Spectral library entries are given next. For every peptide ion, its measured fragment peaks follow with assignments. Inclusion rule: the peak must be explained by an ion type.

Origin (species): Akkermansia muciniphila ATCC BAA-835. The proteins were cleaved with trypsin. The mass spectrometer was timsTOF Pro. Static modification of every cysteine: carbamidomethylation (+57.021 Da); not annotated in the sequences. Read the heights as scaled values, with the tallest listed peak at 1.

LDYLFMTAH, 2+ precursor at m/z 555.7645
227.115, int 0.031 = y(2)+; 229.121, int 0.037 = b(2)+; 328.162, int 0.133 = y(3)+; 360.183, int 0.033 = y(6)++; 392.181, int 0.161 = b(3)+
441.190, int 0.031 = y(4)-H2O+; 459.201, int 0.317 = y(4)+; 588.263, int 0.053 = y(5)-H2O+; 606.265, int 1.000 = y(5)+; 719.354, int 0.438 = y(6)+
882.413, int 0.252 = y(7)+; 997.439, int 0.167 = y(8)+
Assignment confidence: 99%

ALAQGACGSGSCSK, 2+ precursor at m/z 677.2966
394.177, int 0.071 = y(3)+; 424.218, int 0.032 = b(5)-NH3+; 441.241, int 0.061 = b(5)+; 494.270, int 0.058 = b(6)-H2O+; 495.256, int 0.040 = b(6)-NH3+
520.217, int 0.030 = y(5)-H2O+; 538.225, int 0.086 = y(5)+; 540.712, int 0.031 = y(11)-H2O++; 541.203, int 0.095 = y(11)-NH3++; 549.714, int 0.076 = y(11)++
585.239, int 0.154 = y(12)++; 625.272, int 0.044 = y(6)+; 641.776, int 0.061 = y(13)++; 672.322, int 0.026 = b(7)+; 682.278, int 0.344 = y(7)+
816.363, int 0.036 = b(9)+; 842.308, int 0.339 = y(8)+; 873.393, int 0.032 = b(10)+; 913.346, int 0.129 = y(9)+; 970.367, int 0.337 = y(10)+
1098.421, int 0.064 = y(11)+; 1169.468, int 0.453 = y(12)+; 1353.590, int 1.000 = precursor+
Assignment confidence: 99%